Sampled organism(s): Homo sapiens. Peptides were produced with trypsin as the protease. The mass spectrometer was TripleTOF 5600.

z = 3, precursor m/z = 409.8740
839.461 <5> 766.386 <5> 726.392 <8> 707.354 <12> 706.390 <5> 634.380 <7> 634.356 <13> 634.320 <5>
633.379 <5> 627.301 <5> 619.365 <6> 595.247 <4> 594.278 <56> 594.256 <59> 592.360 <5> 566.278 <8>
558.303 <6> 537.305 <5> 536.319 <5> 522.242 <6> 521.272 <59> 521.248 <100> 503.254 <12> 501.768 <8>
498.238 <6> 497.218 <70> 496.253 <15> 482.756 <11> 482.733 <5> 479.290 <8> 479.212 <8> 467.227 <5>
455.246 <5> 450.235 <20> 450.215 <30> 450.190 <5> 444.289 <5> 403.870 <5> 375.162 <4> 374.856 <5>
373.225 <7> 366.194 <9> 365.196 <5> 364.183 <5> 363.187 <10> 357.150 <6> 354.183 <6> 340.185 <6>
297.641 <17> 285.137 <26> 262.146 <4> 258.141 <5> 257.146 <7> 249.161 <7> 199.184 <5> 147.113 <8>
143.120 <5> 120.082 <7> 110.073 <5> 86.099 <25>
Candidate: HFPDPLASSEK
ID confidence: 99%
Mods: none | Monoisotopic mass: 1226.5932 Da | Precursor error: +5.7 ppm | Intensity explained: 53% | Bond coverage: 7 of 10 | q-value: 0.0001 | Source protein: Protein Niban 1 (NIBAN1, Q9BZQ8) | Residues: 139-149 | Species: Homo sapiens | Order taken from the database: H1-F2, P3-D4, S9-E10
Marked peaks:
mz,ion
86.099,immonium L/I
110.073,immonium H
120.082,immonium F
147.113,y_1
258.141,y_2-H2O
285.137,b_2
297.641,b_5++
354.183,b_6++
363.187,y_3
364.183,b_3-H2O
366.194,y_7++
403.870,precursor-H2O+++
450.215,y_4
479.212,b_4-H2O
497.218,b_4
503.254,y_5-H2O
521.248,y_5
566.278,a_5
594.278,b_5
707.354,b_6